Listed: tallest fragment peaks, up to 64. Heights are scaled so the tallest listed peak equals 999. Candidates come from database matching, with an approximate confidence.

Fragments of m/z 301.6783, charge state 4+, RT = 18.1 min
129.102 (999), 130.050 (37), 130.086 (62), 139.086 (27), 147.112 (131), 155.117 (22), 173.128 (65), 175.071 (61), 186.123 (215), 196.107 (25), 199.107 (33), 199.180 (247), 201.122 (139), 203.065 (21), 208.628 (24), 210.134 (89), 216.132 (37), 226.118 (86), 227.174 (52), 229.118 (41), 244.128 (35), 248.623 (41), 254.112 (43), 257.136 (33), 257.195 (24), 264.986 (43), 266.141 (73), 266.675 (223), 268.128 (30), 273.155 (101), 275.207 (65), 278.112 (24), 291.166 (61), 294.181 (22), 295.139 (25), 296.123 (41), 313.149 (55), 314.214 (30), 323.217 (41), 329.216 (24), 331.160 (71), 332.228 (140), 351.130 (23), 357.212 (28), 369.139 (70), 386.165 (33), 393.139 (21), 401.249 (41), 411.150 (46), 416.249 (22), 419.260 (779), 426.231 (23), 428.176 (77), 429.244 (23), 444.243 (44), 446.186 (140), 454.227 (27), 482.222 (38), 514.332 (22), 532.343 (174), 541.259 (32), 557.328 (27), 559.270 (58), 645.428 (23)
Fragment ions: y1 +K = 147.112, y2 +K = 275.207, y3 +G = 332.228, y4 +S = 419.260, y4^2+ = 210.134, y5 +L = 532.343, y5^2+ = 266.675, y6 +L = 645.428, y6^2+ = 323.217, b2 +DS = 203.065, b3 +K = 331.160, b4 +D = 446.186, b5 +L = 559.270, y1-H2O = 129.102, y1-NH3 = 130.086, y2-H2O = 257.195, y4-H2O = 401.249, y5-H2O = 514.332, y6-H2O^2+ = 314.214, b3-H2O = 313.149, b4-H2O = 428.176, b5-H2O = 541.259, a2 = 175.071, LS-CO internal = 173.128, GK internal = 186.123, LL-CO internal = 199.180, LS internal = 201.122, SK internal = 216.132, LL internal = 227.174, DL internal = 229.118, KD internal = 244.128, SGK internal = 273.155, KDL internal = 357.212, SKDL internal = 444.243
Candidate: DSKDLLLSGKK [high, 99%]
Elemental formula: C52H94N14O18; Calculated monoisotopic mass: 1202.6871 Da; Precursor error: -2.5 ppm; Explained intensity: 80%; Backbone bonds with an ion: 9 of 10; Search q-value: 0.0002; Neutral mass: 1202.684 Da

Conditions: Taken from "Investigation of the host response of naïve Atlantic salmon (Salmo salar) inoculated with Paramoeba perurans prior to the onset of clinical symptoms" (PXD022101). Sample organism: Salmo salar. The sample: material: blood serum. Digestion protease: trypsin. Fragment spectra were generated by HCD and measured on Q Exactive.